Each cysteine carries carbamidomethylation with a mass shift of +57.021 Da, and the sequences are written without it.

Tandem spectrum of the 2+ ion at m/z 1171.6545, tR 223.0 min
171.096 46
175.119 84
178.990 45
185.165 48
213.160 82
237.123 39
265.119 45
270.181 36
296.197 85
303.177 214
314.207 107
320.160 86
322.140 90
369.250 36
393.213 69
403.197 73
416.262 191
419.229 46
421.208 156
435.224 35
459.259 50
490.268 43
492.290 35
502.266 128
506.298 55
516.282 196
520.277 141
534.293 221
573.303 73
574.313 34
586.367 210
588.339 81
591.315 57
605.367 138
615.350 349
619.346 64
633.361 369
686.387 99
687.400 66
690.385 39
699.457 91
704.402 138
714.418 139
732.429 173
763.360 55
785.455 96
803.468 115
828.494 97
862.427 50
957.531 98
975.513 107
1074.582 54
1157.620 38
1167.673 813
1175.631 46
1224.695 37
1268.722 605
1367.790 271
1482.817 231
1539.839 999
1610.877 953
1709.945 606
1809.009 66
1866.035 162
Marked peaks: -
Best hit: not identified
Measured neutral mass: 2341.294 Da

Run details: Protease for the digest: trypsin. These are HCD spectra acquired on Q Exactive.